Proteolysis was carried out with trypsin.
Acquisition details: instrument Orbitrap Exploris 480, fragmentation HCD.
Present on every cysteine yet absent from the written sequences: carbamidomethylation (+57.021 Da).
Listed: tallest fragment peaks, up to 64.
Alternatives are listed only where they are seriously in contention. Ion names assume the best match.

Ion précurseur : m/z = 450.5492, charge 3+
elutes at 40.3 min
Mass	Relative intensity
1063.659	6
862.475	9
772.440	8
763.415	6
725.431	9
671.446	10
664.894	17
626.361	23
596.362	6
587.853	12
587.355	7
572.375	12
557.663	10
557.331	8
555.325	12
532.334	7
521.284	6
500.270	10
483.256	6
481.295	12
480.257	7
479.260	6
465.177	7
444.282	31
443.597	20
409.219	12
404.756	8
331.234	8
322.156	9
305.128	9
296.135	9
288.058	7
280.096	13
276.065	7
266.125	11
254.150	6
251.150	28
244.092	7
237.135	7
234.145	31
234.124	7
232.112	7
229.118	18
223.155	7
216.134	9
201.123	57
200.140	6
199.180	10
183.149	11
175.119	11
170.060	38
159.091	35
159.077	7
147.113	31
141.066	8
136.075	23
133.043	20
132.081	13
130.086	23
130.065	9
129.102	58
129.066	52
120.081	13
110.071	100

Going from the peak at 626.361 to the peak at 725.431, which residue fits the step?
Between the peaks lies a gap of 99.070, matching valine (V), for which the residue mass is 99.068.

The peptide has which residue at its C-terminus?
Lysine (K)

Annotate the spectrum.
147.11 y1 +K
331.23 y3 +LA
555.33 y5 +SH
626.36 y6 +A
725.43 y7 +V
465.18 b3 +WYD
129.10 y1-H2O
130.09 y1-NH3
200.14 y2-H2O
201.12 y2-NH3
322.16 a2
296.14 int. ASH
409.22 int. ASHL
110.07 imm. H
133.04 imm. C(cam)
136.08 imm. Y
159.09 imm. W

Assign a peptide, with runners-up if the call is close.
WYDCVASHLAK
Confidence: almost certain

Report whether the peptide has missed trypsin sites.
Missed sites: 0.

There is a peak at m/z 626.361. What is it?
The signal at m/z 626.361 corresponds to y6, namely the last 6 residues (ASHLAK), charge 1+.

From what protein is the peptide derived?
BnaC02g08760D protein (BnaC02g08760D, A0A078HUS4, Brassica napus), residues 57 to 67 (other genes whose proteins hold it: 4).